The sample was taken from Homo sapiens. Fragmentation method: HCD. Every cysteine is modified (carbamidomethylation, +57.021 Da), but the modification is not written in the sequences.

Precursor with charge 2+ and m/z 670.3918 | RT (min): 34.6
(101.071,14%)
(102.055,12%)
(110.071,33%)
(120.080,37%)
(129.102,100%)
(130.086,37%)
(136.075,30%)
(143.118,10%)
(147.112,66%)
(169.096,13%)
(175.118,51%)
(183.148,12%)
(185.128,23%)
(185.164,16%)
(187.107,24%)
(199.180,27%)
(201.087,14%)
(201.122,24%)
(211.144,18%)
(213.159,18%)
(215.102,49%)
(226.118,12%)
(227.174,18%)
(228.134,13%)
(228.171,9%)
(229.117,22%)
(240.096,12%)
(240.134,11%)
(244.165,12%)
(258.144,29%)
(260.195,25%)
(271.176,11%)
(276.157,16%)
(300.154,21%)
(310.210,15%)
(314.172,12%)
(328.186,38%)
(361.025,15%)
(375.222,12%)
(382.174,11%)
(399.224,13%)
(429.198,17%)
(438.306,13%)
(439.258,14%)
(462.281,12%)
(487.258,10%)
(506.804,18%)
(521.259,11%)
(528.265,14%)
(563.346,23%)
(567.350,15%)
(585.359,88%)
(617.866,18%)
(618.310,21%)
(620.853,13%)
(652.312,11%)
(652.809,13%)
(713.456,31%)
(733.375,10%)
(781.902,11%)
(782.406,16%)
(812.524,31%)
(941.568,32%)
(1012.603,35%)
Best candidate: VDLAEVKPLVEK
Estimated probability: 99%
Modified residues: none; Theoretical neutral mass: 1338.7759 Da; Precursor error: -5.1 ppm; From protein: Protein NDRG1 (NDRG1, Q92597); Precursor neutral mass: 1338.769 Da
Fragment matches: 102.06 E immonium, 129.10 y1-H2O, 130.09 y1-NH3, 147.11 y1, 183.15 internal-PL-CO, 185.13 internal-LA, 185.16 internal-LV-CO, 187.11 a2, 201.09 internal-AE, 201.12 internal-DL-CO, 211.14 internal-PL, 213.16 internal-LV, 215.10 b2, 228.17 internal-VK, 229.12 internal-DL, 258.14 y2-H2O, 276.16 y2, 300.15 internal-DLA, 310.21 internal-PLV, 314.17 internal-LAE, 328.19 b3, 375.22 y3, 399.22 b4, 429.20 internal-DLAE, 438.31 internal-VKPL, 439.26 internal-PLVE, 462.28 y8-H2O++, 506.80 y9++, 528.27 b5, 563.35 y10++, 567.35 y5-H2O, 585.36 y5, 620.85 y11++, 713.46 y6, 812.52 y7, 941.57 y8, 1012.60 y9